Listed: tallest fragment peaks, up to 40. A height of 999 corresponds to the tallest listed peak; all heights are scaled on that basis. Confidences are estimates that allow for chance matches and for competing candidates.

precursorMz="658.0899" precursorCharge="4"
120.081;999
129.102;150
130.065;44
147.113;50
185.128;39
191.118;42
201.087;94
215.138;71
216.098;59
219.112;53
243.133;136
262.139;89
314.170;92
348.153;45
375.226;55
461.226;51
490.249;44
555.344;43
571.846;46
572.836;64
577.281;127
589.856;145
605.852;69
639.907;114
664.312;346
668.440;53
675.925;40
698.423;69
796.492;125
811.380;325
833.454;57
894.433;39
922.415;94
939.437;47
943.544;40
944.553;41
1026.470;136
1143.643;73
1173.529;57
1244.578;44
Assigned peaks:
147.113  y1
262.139  y2
375.226  y3
490.249  y4
577.281  y5
664.312  y6
811.380  y7
939.437  y8
1026.470  y9
1173.529  y10
1244.578  y11
668.440  b6
796.492  b7
1143.643  b10
129.102  y1-H2O
922.415  y8-NH3
185.128  internal LA
191.118  internal FA-CO
201.087  internal AE
215.138  internal LE-CO
216.098  internal SQ
219.112  internal FA
243.133  internal LE
314.170  internal ELA
348.153  internal FAE
120.081  imm F
Possible sequences:
#1 LKLELAQFAELEAFSQFSSDLDK 0.99
Modified residues: none | Molecular formula: C120H185N27O39 | Monoisotopic mass: 2628.3323 Da | Precursor error: -0.7 ppm | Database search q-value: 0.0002 | From protein: ATP synthase subunit alpha, chloroplastic (atpA, P56757) | Protein positions: 383-405 | Protein's organism: Arabidopsis thaliana

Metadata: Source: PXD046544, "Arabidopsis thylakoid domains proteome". The specimen is from Arabidopsis thaliana. The peptides come from proteins digested with trypsin. Mass spectrometer: Q Exactive. Fragmentation method: HCD.